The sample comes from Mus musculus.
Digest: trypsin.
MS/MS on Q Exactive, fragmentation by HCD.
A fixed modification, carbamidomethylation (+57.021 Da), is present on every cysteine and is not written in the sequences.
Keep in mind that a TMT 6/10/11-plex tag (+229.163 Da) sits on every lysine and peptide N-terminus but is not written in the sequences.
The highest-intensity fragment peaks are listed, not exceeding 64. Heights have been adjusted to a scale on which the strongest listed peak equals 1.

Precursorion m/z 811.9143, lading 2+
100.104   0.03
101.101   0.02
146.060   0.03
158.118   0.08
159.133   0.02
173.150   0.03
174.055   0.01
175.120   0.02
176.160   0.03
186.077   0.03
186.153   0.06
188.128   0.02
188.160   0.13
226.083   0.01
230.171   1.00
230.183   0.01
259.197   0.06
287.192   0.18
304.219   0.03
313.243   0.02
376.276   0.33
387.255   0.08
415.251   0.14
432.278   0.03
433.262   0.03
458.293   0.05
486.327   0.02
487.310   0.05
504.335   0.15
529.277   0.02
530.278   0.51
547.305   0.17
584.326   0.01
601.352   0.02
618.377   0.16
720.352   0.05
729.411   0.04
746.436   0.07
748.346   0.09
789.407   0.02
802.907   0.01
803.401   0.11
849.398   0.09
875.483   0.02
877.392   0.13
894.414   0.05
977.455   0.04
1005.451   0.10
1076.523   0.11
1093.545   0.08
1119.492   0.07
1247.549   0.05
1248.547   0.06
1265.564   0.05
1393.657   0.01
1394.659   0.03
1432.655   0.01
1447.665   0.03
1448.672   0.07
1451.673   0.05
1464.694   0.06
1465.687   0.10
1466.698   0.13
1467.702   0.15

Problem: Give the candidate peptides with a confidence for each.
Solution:
- GQDW(diox)EQNQK	90%

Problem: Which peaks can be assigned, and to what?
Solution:
* 376.276 = y1
* 504.335 = y2
* 618.377 = y3
* 746.436 = y4
* 875.483 = y5
* 1093.545 = y6
* 287.192 = b1
* 415.251 = b2
* 530.278 = b3
* 748.346 = b4
* 877.392 = b5
* 1005.451 = b6
* 1119.492 = b7
* 1247.549 = b8
* 486.327 = y2-18
* 487.310 = y2-17
* 601.352 = y3-17
* 729.411 = y4-17
* 1076.523 = y6-17
* 259.197 = a1
* 387.255 = a2
* 720.352 = a4
* 849.398 = a5
* 977.455 = a6
* 802.907 = precursor-18^2+
* 803.401 = precursor-17^2+
* 230.171 = tag ion
* 1248.547 = b8 M+1